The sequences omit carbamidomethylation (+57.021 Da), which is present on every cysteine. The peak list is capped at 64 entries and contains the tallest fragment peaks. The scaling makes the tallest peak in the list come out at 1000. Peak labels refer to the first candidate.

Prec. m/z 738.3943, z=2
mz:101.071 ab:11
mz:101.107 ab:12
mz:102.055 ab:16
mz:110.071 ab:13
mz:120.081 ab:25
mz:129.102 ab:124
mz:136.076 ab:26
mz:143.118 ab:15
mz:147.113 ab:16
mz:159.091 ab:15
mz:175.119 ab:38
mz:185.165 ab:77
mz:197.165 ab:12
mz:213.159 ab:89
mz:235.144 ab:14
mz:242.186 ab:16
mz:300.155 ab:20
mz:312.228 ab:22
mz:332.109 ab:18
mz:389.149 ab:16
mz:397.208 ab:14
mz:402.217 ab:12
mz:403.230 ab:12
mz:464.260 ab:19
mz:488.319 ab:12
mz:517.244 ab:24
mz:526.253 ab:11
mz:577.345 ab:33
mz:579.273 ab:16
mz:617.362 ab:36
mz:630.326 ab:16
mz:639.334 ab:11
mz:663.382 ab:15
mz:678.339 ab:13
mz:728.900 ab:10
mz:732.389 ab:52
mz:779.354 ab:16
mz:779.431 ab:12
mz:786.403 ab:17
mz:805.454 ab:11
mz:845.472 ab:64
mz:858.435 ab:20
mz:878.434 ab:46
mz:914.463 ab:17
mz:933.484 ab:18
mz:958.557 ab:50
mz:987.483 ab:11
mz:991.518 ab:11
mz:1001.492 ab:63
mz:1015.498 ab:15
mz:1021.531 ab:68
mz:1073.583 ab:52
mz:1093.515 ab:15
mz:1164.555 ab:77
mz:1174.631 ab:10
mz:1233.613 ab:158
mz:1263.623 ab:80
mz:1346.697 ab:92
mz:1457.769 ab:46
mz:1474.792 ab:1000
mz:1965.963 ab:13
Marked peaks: 147.113 y1 +K; 397.208 y3 +SY; 526.253 y4 +E; 639.334 y5 +L; 786.403 y6 +F; 914.463 y7 +Q; 1001.492 y8 +S; 1164.555 y9 +Y; 1263.623 y10 +V; 213.159 b2 +IV; 312.228 b3 +V; 129.102 y1-18; 185.165 a2; 101.071 imm(Q); 101.107 imm(K); 102.055 imm(E); 120.081 imm(F); 136.076 imm(Y)
Peptide matches:
1. IVVYSQFLESYK: 0.99
Theoretical neutral mass: 1474.7708 Da; Bonds covered: 9 of 11; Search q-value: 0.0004; Neutral mass: 1474.774 Da

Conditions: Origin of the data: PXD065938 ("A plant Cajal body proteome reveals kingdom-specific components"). Material from Nicotiana benthamiana was analysed. Sample conditions: material: leaf nuclear fractions and isolated Cajal bodies; extract: fluorescence-activated sorted nuclei and particles, crosslink reversed; method: label-free, Orbitrap Exploris 480, top20 HCD; pooled peak list. Enzymatic digestion was performed using trypsin. These are deconvoluted peaks, so an ion of higher charge, the precursor included, can appear at its 1+ m/z.